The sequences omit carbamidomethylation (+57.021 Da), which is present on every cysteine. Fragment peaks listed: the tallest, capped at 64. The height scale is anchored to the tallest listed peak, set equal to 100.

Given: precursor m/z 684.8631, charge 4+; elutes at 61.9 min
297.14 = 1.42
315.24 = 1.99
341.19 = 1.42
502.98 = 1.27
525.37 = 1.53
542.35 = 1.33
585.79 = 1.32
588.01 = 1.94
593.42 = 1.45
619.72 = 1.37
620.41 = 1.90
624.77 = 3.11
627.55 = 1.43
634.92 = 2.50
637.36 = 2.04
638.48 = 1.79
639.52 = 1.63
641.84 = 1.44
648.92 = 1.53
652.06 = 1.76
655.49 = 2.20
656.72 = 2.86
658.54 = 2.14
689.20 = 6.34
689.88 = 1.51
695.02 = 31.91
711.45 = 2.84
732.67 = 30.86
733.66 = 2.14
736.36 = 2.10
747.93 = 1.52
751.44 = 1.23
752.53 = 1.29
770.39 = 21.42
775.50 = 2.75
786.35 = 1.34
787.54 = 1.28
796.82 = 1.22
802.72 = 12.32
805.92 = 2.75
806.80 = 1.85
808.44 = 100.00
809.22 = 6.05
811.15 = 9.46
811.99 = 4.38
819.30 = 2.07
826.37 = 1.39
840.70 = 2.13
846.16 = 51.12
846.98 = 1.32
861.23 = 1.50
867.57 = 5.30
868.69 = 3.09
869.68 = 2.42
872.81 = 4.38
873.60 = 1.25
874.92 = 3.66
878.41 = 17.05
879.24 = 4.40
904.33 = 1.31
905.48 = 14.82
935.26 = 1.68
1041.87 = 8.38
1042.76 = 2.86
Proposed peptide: NSINLLPNHLAQALHVQSGPEEINK, 99%
Calculated monoisotopic mass: 2735.4355 Da | Intensity explained: 65% | Bond coverage: 10 of 24 | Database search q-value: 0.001 | Order not fixed by the main ion series: P7-H9, A13-K25
Labelled peaks:
775.50,y14²⁺
811.15,y15²⁺
867.57,y16²⁺
1041.87,y19²⁺
695.02,y19³⁺
732.67,y20³⁺
770.39,y21³⁺
808.44,y22³⁺
846.16,y23³⁺
874.92,y24³⁺
655.49,b6
658.54,b12²⁺
637.36,b6-H2O

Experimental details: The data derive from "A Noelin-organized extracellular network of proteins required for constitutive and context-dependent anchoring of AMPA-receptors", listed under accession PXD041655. Species listed for the study: Mus musculus and Rattus norvegicus. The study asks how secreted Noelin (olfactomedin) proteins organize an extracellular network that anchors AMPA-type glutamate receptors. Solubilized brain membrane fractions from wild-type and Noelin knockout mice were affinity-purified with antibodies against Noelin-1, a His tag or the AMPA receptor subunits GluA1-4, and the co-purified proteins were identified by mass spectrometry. The sample: method: Orbitrap Elite, nanoLC-MS/MS, CID top-10, positive; genotype: Noelin-1/2/3 triple knockout; treatment: affinity purification with anti-GluA1-4 antibody mix. Peptides were produced with trypsin as the protease. For these spectra the fragmentation method was CID. Expect fragment mass errors of up to 0.5 m/z.